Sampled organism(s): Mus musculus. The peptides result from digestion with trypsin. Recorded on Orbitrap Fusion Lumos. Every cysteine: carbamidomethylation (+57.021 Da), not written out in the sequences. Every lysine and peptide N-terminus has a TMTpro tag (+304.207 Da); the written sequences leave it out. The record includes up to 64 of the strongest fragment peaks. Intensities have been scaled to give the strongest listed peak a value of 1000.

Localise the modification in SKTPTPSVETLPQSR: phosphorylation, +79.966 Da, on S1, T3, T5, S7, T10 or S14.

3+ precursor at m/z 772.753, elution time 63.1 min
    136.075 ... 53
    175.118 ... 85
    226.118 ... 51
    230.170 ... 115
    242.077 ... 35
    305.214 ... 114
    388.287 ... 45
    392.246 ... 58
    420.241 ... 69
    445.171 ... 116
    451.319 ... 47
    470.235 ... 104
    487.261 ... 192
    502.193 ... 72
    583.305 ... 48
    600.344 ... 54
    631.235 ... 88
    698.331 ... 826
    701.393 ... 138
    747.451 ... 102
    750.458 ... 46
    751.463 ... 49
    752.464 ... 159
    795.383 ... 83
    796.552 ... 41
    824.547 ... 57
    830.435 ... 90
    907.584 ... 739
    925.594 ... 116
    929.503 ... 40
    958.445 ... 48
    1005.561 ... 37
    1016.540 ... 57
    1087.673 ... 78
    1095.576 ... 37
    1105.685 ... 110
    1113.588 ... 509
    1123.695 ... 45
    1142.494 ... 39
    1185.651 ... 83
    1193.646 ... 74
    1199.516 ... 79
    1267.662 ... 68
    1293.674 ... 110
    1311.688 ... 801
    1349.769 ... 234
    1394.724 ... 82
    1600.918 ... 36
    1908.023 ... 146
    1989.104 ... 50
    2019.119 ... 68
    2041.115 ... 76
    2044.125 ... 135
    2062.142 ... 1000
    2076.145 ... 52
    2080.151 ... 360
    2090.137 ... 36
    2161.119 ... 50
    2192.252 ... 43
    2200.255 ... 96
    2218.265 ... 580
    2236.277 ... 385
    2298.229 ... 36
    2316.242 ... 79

It is on T3, making the peptide SKT[Phospho]PTPSVETLPQSR. The observation of b1 at 392.246 and b2 at 824.547 is consistent with T3 and inconsistent with S1. Fits T3, not T5: b3 at 1005.561 and y12 at 1311.688. Placement on T3 fits y9 at 1016.540, y10 at 1113.588 and y12 at 1311.688; placement on S7 does not.

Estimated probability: 0.90
Other possibilities: SKTPT[Phospho]PSVETLPQSR - 0.10
Peak assignments for the leading candidate:
- y1, 175.118
- intact tag, 305.214
- b1, 392.246
- y4-NH3, 470.235
- y4, 487.261
- y5, 600.344
- y6, 701.393
- a2, 796.552
- b2, 824.547
- y7, 830.435
- b3-H3PO4, 907.584
- y8, 929.503
- b3, 1005.561
- y9, 1016.540
- y10-H2O, 1095.576
- b5-H3PO4, 1105.685
- y10, 1113.588
- b5-H2O, 1185.651
- y12-H2O, 1293.674
- y12, 1311.688
- y13-H3PO4, 1394.724
- parent, 2316.242